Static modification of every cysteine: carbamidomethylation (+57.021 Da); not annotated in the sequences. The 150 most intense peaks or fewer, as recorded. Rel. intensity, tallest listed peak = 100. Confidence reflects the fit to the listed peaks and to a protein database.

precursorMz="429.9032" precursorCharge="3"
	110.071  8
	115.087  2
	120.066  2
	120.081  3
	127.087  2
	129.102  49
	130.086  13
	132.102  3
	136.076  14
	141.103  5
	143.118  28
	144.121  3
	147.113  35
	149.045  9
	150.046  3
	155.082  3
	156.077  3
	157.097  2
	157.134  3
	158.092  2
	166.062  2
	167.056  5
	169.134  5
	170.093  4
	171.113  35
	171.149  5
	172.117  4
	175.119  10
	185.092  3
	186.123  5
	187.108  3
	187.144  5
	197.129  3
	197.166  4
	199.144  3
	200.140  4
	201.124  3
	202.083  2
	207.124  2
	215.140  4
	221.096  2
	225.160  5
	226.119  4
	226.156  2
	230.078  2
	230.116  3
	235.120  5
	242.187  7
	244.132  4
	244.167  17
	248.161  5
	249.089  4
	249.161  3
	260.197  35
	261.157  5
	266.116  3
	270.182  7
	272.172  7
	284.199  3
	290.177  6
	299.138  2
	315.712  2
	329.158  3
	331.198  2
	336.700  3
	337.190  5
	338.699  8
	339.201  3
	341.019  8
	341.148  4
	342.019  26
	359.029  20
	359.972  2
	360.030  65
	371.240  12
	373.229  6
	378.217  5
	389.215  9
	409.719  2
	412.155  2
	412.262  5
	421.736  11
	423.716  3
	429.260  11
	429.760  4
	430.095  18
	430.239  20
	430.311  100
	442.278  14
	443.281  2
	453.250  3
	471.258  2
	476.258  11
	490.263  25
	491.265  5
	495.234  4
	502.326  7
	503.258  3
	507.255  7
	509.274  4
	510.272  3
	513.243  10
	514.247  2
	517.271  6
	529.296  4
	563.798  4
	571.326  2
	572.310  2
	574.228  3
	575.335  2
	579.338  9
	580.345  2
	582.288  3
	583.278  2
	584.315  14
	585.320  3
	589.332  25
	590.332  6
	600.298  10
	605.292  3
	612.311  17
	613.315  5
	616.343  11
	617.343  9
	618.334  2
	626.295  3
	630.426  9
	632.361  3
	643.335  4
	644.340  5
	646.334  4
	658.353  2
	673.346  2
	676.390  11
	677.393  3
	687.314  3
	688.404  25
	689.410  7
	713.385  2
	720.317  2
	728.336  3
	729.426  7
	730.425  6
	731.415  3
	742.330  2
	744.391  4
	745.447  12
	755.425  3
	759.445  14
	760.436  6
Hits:
1. GRDPSVPHAPVR (0.90)
Mods: none | Calculated mass: 1286.6844 Da | Intensity explained: 13% | Bonds covered: 7 of 11 | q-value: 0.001 | Source protein: Urocanate hydratase (uroc1, B3DJ54) | Observed mass: 1286.688 Da | Residues the ladder does not order: G1-D3, P4-S5, P10-V11
Marked peaks: 612.31 -> b6, 584.32 -> a6, 442.28 -> y4, 371.24 -> y3, 676.39 -> y6, 175.12 -> y1, 513.24 -> b5, 579.34 -> y5, 110.07 -> imm H, 338.70 -> y6²⁺, 186.12 -> y3²⁺, 613.32 -> b6+i, 495.23 -> b5-H2O, 339.20 -> y6²⁺+i, 585.32 -> a6+i, 677.39 -> y6+i, 329.16 -> b3, 423.72 -> b8²⁺, 156.08 -> b3-H2O²⁺, 514.25 -> b5+i, 443.28 -> y4+i, 580.35 -> y5+i, 158.09 -> y1-NH3
Likely also present: VAVVTGANK [z=2] - 147.11 -> y1, 171.11 -> b2, 261.16 -> y2, 270.18 -> b3, 389.22 -> y4, 490.26 -> y5, 589.33 -> y6, 688.40 -> y7

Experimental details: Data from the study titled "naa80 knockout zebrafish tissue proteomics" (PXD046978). Derived from Danio rerio. Experimental condition: material: gut; genotype: wild type. The digestion used trypsin. The fragmentation method was HCD, and the measurements were made on Orbitrap Exploris 480.